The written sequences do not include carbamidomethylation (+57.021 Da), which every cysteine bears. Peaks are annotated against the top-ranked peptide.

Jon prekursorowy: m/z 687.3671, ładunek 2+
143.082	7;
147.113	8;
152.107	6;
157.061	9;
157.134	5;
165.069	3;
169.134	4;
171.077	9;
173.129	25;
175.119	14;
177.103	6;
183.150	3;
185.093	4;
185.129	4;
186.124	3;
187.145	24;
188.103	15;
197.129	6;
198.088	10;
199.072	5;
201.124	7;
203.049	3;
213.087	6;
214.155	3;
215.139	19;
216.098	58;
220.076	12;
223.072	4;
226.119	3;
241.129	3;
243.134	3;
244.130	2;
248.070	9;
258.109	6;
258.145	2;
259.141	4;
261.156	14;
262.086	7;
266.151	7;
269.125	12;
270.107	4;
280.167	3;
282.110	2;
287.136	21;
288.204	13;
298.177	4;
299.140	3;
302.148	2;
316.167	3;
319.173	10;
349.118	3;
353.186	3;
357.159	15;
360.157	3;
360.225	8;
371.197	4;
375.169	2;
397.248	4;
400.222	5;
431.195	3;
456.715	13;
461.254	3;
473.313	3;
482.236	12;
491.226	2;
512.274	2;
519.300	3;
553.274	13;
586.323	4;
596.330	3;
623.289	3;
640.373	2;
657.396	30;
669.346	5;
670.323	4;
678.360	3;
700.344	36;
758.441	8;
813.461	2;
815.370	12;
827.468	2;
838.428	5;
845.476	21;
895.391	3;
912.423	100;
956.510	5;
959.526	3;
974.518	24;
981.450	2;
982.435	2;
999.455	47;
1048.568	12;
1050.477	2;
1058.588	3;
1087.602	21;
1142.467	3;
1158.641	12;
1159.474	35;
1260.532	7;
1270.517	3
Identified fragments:
147.113: y1 +K
261.156: y2 +N
360.225: y3 +V
473.313: y4 +L
657.396: y6 +PS
758.441: y7 +T
845.476: y8 +S
974.518: y9 +E
1087.602: y10 +L
1158.641: y11 +A
216.098: b2 +NT
287.136: b3 +A
400.222: b4 +L
244.130: y2-NH3
640.373: y6-NH3
827.468: y8-H2O
956.510: y9-H2O
198.088: b2-H2O
199.072: b2-NH3
269.125: b3-H2O
270.107: b3-NH3
188.103: a2
259.141: a3
678.360: precursor-H2O^2
280.167: PSL-H2O internal
298.177: PSL internal
397.248: PSLV internal
Leading candidate: NTALESTPSLVNK 0.99
Share of listed intensity explained: 33% | Bond coverage: 10 of 12 | From protein: Glycine cleavage system H protein (101743217, A0A8R1WJ04) | Location: 112-124 | Species: Bombyx mori | Neutral mass: 1372.720 Da
Further peaks fit a co-eluting peptide: LTCSPDFAYGSR/2 at m/z 687.31, with y1 175.119, b2 215.139, y3 319.173, b3 375.169, y4 482.236, y5 553.274, y6 700.344, y7 815.370, y8 912.423, y9 999.455, y11 1260.532

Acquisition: Sample source (organism): Bombyx mori. Sample details: material: whole animal; time: pupa, day 3 post-pupation; stage: pupa. The protease here was trypsin. Instrument used: Orbitrap Exploris 480. Fragmentation used: HCD.